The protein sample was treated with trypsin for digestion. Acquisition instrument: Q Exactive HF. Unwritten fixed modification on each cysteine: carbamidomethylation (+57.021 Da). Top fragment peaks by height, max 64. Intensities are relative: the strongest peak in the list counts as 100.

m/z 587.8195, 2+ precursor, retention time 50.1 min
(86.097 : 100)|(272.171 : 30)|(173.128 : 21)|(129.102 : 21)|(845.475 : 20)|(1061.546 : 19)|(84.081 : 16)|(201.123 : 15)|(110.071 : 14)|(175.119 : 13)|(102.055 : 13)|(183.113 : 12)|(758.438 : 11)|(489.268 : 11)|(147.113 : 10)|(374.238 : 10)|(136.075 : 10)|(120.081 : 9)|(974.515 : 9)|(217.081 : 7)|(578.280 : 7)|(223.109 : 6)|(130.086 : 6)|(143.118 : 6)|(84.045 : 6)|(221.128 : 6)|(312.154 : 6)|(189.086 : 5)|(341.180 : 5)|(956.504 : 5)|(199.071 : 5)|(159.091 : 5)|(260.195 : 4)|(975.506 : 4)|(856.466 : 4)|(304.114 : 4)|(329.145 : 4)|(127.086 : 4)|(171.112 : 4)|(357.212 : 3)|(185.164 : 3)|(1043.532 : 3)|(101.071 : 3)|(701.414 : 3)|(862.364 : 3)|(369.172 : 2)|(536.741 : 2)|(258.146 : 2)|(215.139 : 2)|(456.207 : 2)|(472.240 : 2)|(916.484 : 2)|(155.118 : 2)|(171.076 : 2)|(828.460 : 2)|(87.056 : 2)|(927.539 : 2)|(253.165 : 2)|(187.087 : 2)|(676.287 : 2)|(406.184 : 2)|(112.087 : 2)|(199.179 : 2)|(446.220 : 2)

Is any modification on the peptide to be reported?
No, there is none to report.

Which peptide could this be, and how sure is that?
ISESGIVDNLK
P(correct): 99%

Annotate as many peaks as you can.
[(147.113, "y1"), (260.195, "y2"), (374.238, "y3"), (489.268, "y4"), (701.414, "y6"), (758.438, "y7"), (845.475, "y8"), (974.515, "y9"), (1061.546, "y10"), (201.123, "b2"), (129.102, "y1-H2O"), (130.086, "y1-NH3"), (357.212, "y3-NH3"), (472.240, "y4-NH3"), (828.460, "y8-NH3"), (956.504, "y9-H2O"), (1043.532, "y10-H2O"), (183.113, "b2-H2O"), (312.154, "b3-H2O"), (456.207, "b5-H2O"), (173.128, "a2"), (143.118, "internal-GI-CO"), (171.112, "internal-GI"), (189.086, "internal-SE-CO"), (199.071, "internal-SE-H2O"), (217.081, "internal-SE"), (258.146, "internal-SGI"), (304.114, "internal-SES"), (329.145, "internal-VDN"), (84.045, "imm E-H2O"), (84.081, "imm K-NH3"), (86.097, "imm L/I"), (87.056, "imm N"), (102.055, "imm E")]

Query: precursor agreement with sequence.
Calculated m/z: 587.8193; error: +0.3 ppm.

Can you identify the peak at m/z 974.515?
You are looking at y9 at m/z 974.515, which corresponds to the last 9 residues (ESGIVDNLK), charge 1+.

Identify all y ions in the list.
y1, y2, y3, y4, y6, y7, y8, y9 and y10.

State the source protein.
Uncharacterized protein (DPMN_114026, A0A9D4KJ51), residues 7 to 17.